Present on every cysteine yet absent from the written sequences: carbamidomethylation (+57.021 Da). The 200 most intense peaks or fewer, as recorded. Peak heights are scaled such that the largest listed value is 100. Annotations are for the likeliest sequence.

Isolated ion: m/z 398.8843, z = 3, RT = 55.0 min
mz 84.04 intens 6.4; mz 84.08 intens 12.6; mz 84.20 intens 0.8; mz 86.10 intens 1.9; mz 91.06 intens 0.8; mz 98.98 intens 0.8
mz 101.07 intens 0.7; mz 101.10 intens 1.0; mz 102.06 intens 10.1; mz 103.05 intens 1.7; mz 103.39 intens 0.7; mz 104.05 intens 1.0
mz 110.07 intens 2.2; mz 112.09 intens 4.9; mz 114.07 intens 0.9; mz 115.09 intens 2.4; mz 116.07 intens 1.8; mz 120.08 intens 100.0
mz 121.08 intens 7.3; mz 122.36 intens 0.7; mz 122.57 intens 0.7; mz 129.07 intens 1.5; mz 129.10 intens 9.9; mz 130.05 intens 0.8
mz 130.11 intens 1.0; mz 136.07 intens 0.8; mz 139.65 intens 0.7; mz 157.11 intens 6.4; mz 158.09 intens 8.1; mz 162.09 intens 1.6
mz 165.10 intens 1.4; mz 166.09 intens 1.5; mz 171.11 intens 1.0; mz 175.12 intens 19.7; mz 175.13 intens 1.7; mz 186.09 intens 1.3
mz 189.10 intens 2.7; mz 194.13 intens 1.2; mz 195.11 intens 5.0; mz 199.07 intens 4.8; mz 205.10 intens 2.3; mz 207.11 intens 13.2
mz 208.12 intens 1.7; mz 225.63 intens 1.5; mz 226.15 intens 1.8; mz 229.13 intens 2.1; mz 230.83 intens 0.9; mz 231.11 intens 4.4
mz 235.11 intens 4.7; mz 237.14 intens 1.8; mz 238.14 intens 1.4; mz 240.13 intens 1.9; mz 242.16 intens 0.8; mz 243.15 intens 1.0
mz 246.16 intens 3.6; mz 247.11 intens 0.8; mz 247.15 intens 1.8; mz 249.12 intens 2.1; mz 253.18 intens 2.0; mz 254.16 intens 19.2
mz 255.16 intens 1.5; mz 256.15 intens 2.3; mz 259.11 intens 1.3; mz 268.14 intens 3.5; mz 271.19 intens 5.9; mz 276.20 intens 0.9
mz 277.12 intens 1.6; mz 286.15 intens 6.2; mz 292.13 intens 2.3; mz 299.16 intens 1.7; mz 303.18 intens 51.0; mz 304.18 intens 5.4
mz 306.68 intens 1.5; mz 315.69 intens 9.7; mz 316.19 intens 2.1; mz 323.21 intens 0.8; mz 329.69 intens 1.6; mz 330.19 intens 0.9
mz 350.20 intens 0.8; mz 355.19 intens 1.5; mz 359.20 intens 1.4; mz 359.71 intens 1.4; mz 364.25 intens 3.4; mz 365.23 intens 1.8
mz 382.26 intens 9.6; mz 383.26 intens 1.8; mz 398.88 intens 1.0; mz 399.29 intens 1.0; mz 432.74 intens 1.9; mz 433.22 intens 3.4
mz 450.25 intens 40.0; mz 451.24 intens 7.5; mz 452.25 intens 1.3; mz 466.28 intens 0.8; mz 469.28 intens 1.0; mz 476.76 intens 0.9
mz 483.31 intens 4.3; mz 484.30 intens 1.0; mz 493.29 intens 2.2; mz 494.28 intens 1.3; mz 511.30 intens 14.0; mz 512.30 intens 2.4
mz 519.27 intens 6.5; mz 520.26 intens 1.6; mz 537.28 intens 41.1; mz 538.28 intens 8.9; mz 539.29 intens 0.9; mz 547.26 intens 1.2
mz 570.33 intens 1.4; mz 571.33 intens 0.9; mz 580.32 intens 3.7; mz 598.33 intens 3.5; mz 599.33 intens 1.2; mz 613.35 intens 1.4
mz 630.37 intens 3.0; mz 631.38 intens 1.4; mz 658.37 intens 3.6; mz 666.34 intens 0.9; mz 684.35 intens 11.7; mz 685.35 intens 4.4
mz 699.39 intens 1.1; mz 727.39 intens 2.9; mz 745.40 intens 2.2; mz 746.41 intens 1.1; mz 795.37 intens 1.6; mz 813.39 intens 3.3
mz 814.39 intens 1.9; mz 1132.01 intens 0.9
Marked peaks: 84.04 immonium E-H2O, 84.08 immonium K-NH3, 101.07 int. GA-CO, 102.06 immonium E, 112.09 immonium R-NH3, 120.08 immonium F, 121.08 immonium F M+1, 129.07 int. GA, 157.11 y1-H2O, 158.09 y1-NH3, 175.12 y1, 205.10 int. FG, 207.11 int. FS-CO, 208.12 int. FS-CO M+1, 225.63 y4²⁺, 226.15 int. PK, 229.13 y2-NH3, 235.11 int. FS, 237.14 b2-NH3, 246.16 y2, 247.15 b4-H2O²⁺, 249.12 int. EF-CO, 254.16 b2, 255.16 b2 M+1, 256.15 b4²⁺, 259.11 int. EF-H2O, 277.12 int. EF, 286.15 y3-NH3, 292.13 int. SFG, 303.18 y3, 304.18 y3 M+1, 329.69 b5²⁺, 330.19 b5²⁺ M+1, 355.19 int. PKE, 364.25 b3-H2O, 365.23 b3-NH3, 382.26 b3, 383.26 b3 M+1, 398.88 precursor³⁺, 433.22 y4-NH3, 450.25 y4, 451.24 y4 M+1, 452.25 y4 M+2, 483.31 a4, 493.29 b4-H2O, 511.30 b4, 512.30 b4 M+1, 519.27 y5-H2O, 537.28 y5, 538.28 y5 M+1, 630.37 a5, 631.38 a5 M+1, 658.37 b5, 666.34 y6-H2O, 684.35 y6, 685.35 y6 M+1, 727.39 b6-H2O, 745.40 b6, 746.41 b6 M+1, 795.37 y7-H2O, 813.39 y7, 814.39 y7 M+1
Top candidate: RPKEFSFGAR (confidence 99%)
Modifications: none; Molecular formula: C54H83N17O14; Precursor mass error: +0.4 ppm; Share of listed intensity explained: 80%; Organism: Leishmania tarentolae; Order not fixed by the main ion series: R1-P2

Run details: Species listed for the study: Leishmania tarentolae and Trypanosoma cruzi cruzi. Enzyme used for proteolysis: trypsin. Data were collected on Q Exactive.